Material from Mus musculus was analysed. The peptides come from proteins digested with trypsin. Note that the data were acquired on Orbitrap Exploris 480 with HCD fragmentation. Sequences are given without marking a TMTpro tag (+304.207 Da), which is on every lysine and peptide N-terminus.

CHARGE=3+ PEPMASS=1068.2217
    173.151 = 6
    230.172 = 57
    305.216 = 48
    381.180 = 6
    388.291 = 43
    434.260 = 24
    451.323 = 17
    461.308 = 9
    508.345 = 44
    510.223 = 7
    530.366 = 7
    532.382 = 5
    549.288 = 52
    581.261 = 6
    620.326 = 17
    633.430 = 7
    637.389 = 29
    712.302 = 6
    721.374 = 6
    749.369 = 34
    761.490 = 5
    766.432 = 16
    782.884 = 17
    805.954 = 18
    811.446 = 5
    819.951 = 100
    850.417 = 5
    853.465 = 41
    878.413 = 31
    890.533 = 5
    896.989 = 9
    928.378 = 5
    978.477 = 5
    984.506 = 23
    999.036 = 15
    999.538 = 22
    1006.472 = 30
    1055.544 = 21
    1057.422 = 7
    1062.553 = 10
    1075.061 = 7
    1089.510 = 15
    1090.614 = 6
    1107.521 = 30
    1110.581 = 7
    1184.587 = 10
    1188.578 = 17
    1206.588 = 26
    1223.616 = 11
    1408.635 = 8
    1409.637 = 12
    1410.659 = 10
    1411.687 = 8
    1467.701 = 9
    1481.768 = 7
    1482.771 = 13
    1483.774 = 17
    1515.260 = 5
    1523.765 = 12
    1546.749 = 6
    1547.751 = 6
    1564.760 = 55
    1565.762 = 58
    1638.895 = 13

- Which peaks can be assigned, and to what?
  y1 (451.323); y2 (508.345); y3 (637.389); y4 (766.432); y5 (853.465); y6 (984.506); y7 (1055.544); y8 (1184.587); y11 (1467.701); y12 (1564.760); y12²⁺ (782.884); y13²⁺ (999.036); b1 (434.260); b2 (549.288); b3 (620.326); b4 (749.369); b5 (878.413); b6 (1006.472); b7 (1107.521); b8 (1206.588); b9 (1638.895); b9²⁺ (819.951); b11²⁺ (896.989); y12-H2O (1546.749); b7-H2O (1089.510); b8-H2O (1188.578); a4 (721.374); a5 (850.417); a6 (978.477); parent-NH3³⁺ (1062.553); int(PGPE) (381.180); int(PGPEE) (510.223); int(KP) (530.366); int(VK) (532.382); int(PGPEEA) (581.261); int(TVK) (633.430); int(QTVK) (761.490); intact tag (305.216); y13²⁺ isotope (999.538); y12-H2O isotope (1547.751); y12 isotope (1565.762)

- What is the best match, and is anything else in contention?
  EDAEEQTVKPGPEEAMSEEGK
Certainty: very high
Alternative assignments: none

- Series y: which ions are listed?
  y1, y2, y3, y4, y5, y6, y7, y8, y11, y12 and y13.

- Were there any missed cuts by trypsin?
  No missed cleavages.

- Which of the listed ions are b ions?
  b1, b2, b3, b4, b5, b6, b7, b8, b9 and b11.

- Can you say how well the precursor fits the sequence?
  theoretical_mz=1068.2129; error=+8.2 ppm.